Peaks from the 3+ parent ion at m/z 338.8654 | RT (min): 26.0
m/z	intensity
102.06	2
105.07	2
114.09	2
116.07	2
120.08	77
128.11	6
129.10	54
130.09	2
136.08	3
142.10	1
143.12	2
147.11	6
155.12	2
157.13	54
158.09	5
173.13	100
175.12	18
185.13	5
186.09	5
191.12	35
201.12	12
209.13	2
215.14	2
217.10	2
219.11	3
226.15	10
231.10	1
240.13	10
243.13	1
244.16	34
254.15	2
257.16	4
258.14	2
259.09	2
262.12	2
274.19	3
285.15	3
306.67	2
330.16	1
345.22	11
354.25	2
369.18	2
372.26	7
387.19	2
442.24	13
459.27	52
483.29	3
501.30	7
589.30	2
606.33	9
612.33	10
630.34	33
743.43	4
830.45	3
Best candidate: AISIEEKPK
Confidence: almost certain, 99%
Competing matches: -
Modifications: none
Formula: C45H79N11O15
Theoretical neutral mass: 1013.5757 Da
Mass error: -1.3 ppm
Bond coverage: 7 of 8
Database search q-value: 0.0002
Source protein: Glucose-1-phosphate thymidylyltransferase (HMPREF9195_00280, A0AA87NNK2)
Location: 157-165
Observed mass: 1013.574 Da
Residues whose order the peaks leave open: A1-I2
Peak labels: 102.06 = E immonium; 129.10 = y1-H2O; 130.09 = y1-NH3; 147.11 = y1; 157.13 = a2; 185.13 = b2; 226.15 = y2-H2O; 244.16 = y2; 254.15 = b3-H2O; 306.67 = y5-H2O^2; 330.16 = internal-SIE; 354.25 = y3-H2O; 369.18 = internal-EEK-H2O; 372.26 = y3; 387.19 = internal-EEK; 483.29 = y4-H2O; 501.30 = y4; 612.33 = y5-H2O; 630.34 = y5; 743.43 = y6; 830.45 = y7

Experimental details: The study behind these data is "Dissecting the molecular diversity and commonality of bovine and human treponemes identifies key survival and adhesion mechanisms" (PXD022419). Recorded for this sample: material: cell pellet. enzyme=trypsin. Data were collected on Q Exactive.